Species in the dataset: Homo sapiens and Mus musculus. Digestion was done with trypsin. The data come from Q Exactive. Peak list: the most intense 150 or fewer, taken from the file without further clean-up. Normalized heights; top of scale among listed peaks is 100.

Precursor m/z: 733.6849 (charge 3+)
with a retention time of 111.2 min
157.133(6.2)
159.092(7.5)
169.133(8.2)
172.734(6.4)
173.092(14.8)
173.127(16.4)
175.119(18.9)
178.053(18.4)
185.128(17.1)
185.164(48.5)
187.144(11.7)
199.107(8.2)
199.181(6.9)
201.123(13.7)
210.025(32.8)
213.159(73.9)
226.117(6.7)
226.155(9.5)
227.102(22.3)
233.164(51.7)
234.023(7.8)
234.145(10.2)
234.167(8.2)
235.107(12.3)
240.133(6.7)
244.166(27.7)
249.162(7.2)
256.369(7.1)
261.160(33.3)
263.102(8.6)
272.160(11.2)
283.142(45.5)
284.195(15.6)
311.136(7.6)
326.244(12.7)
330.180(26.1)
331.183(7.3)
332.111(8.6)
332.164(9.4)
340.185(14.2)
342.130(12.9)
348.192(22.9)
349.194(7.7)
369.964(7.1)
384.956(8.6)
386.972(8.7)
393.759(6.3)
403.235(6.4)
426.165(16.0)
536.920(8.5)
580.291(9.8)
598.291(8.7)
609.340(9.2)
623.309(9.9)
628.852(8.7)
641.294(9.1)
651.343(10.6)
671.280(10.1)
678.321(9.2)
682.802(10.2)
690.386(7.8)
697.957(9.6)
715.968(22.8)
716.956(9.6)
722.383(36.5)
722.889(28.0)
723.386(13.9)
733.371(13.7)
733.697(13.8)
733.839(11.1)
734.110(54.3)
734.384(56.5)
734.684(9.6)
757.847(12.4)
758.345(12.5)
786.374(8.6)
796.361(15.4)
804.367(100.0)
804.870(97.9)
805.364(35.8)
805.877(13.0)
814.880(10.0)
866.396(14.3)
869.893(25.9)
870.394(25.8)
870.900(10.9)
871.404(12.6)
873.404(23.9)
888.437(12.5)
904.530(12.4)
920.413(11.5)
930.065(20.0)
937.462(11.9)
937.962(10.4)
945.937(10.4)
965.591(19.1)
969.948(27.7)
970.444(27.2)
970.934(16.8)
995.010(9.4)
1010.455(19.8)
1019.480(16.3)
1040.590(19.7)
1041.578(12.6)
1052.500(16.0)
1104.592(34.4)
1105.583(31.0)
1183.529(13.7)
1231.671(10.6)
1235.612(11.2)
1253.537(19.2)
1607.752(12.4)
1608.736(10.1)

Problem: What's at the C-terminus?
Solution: It is arginine (R).

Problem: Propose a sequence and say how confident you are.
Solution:
  IFSLMPEKNEHSYCTMIR 99%

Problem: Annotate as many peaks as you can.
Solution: y1 = 175.119 | a2 = 233.164 | a2 iso1 = 234.167 | b2 = 261.160 | b3-18 = 330.180 | b3-18 iso1 = 331.183 | internal SLM = 332.164 | b3 = 348.192 | b3 iso1 = 349.194 | y5 = 623.309 | y11-17^2 = 682.802 | y6 = 786.374 | y13^2 = 804.367 | y13^2 iso1 = 804.870 | y14^2 = 869.893 | y14^2 iso1 = 870.394 | y14^2 iso2 = 870.900 | y14^2 iso3 = 871.404 | y7 = 873.404 | y16^2 = 969.948 | y16^2 iso1 = 970.444 | y8 = 1010.455 | y10 = 1253.537 | y13 = 1607.752

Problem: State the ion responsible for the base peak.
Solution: Ion y13^2 is the peak at m/z 804.367: the last 13 residues (PEKNEHSYCTMIR), charge 2+.

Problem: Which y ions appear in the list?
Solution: y1, y5, y6, y7, y8, y10, y13, y14 and y16.

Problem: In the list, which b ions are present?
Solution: b2 and b3.

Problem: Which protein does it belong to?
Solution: Small ribosomal subunit protein mS39 (PTCD3, Q96EY7, Homo sapiens), residues 247 to 264.